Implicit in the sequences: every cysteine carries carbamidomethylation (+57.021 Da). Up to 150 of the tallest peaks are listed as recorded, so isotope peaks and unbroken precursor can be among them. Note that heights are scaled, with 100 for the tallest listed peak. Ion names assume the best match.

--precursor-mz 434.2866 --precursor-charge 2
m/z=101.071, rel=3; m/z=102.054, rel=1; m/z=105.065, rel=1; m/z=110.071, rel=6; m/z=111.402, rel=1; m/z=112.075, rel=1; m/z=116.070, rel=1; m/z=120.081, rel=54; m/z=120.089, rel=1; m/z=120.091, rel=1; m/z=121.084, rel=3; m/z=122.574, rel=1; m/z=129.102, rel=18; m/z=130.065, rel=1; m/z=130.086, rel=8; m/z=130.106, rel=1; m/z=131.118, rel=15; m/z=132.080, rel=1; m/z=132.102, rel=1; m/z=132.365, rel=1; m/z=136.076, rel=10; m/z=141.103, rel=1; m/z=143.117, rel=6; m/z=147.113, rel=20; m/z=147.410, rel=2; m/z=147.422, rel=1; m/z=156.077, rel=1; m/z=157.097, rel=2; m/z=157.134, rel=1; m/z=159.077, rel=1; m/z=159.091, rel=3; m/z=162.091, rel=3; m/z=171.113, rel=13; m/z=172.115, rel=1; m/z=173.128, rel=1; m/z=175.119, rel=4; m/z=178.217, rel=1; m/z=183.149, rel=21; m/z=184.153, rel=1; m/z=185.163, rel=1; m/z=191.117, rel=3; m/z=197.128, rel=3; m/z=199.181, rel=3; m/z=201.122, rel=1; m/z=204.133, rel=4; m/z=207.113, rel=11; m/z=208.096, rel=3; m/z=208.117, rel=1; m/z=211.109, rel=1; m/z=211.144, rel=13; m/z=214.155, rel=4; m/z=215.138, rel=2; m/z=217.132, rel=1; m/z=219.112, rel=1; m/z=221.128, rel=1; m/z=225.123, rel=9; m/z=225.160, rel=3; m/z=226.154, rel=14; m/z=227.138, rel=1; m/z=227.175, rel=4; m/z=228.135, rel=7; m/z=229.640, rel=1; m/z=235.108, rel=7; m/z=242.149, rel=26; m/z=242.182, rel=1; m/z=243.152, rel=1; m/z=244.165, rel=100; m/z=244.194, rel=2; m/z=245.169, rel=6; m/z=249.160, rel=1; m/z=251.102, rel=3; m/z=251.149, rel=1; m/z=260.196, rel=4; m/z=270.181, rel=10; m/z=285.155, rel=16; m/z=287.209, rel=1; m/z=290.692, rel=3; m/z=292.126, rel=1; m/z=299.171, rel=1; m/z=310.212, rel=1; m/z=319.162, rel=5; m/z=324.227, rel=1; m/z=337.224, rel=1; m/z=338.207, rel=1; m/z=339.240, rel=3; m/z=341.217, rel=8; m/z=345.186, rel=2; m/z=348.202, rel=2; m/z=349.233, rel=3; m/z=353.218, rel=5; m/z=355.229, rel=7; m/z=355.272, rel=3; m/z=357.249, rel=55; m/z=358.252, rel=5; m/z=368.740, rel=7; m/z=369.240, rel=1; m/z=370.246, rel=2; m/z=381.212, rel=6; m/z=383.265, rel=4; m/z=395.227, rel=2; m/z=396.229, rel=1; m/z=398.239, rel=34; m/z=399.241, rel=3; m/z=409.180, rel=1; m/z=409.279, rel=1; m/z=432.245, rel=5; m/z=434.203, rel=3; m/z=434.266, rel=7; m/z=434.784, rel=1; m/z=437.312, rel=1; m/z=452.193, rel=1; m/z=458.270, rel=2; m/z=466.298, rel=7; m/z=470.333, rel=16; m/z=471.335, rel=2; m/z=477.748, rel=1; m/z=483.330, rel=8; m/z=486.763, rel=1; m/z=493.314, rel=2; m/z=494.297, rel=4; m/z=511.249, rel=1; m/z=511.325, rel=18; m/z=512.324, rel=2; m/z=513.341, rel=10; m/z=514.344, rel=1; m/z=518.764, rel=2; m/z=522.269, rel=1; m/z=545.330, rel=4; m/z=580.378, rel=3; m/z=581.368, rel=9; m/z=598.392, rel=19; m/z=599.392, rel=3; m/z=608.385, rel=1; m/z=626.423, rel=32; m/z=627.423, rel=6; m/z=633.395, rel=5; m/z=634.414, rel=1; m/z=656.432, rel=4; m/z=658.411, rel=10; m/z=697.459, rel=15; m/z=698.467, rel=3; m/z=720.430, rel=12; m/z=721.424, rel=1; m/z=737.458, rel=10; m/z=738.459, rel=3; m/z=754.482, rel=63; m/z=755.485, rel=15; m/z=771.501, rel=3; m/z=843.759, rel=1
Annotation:
mz,ion
147.11,y1
244.17,y2
357.25,y3
470.33,y4
598.39,y5
697.46,y6
349.23,y6++
754.48,y7
171.11,b2
270.18,b3
398.24,b4
511.33,b5
129.10,y1-H2O
130.09,y1-NH3
226.15,y2-H2O
227.14,y2-NH3
339.24,y3-H2O
581.37,y5-NH3
737.46,y7-NH3
381.21,b4-NH3
493.31,b5-H2O
494.30,b5-NH3
143.12,a2
370.25,a4
483.33,a5
157.10,internal GV
183.15,internal LP-CO
199.18,internal LL-CO
211.14,internal LP
214.16,internal QL-CO
227.18,internal LL
228.14,internal VQ
242.15,internal QL
285.16,internal GVQ
324.23,internal LLP
341.22,internal VQL
355.23,internal QLL
101.07,imm Q
130.11,y1-H2O iso1
172.12,b2 iso1
184.15,internal LP-CO iso1
243.15,internal QL iso1
245.17,y2 iso1
358.25,y3 iso1
399.24,b4 iso1
471.34,y4 iso1
512.32,b5 iso1
599.39,y5 iso1
698.47,y6 iso1
738.46,y7-NH3 iso1
755.49,y7 iso1
Best candidate: LGVQLLPK
Est. probability: 99%
Share of listed intensity explained: 64%
Termini: one end was not made by the enzyme

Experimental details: Sample details: run type: standard; material: synthetic tryptic peptide pool. The fragmentation method was HCD, and the measurements were made on Orbitrap Fusion ETD. Origin: chemical peptide synthesis.